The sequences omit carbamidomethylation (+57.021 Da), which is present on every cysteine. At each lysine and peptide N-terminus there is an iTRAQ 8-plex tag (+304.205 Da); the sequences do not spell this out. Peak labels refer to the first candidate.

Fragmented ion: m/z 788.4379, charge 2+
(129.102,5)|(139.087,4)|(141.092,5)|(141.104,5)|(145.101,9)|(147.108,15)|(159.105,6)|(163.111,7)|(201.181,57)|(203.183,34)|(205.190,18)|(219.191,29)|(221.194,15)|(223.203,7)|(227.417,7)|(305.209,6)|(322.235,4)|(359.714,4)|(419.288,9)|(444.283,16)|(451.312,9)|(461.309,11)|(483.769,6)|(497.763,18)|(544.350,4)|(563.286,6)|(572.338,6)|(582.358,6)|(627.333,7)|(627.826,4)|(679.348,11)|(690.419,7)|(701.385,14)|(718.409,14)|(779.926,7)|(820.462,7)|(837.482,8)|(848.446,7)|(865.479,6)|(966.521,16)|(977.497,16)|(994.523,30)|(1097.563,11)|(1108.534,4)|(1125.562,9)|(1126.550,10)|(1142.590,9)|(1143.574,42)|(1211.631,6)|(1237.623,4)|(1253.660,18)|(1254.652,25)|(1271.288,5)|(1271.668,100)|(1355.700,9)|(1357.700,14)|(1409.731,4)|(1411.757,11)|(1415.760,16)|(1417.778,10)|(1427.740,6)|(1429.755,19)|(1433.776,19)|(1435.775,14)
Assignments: y1 +K 451.312, y2 +M 582.358, b1 +R 461.309, b3 +QE 718.409, b4 +F 865.479, b5 +E 994.523, b5(2+) 497.763, b6 +M 1125.562, b6(2+) 563.286, y6-H2O 1097.563, b2-NH3 572.338, b3-NH3 701.385, b4-NH3 848.446, b5-NH3 977.497, b6-NH3 1108.534, a3 690.419, a4 837.482, a5 966.521, precursor-NH3(2+) 779.926, whole tag 305.209
Putative peptide: RQEFEMK
P(correct): 90%
Calculated mass: 1574.8700 Da; Share of listed intensity explained: 25%; Bond coverage: 5 of 6; Neutral mass: 1574.861 Da; Residues whose order the peaks leave open: Q2-E3

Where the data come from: Organism(s): Capra hircus. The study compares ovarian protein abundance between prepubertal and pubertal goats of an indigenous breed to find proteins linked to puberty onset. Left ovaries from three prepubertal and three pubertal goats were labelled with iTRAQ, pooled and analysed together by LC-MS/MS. The digest was prepared with trypsin. Instrument | Q Exactive HF.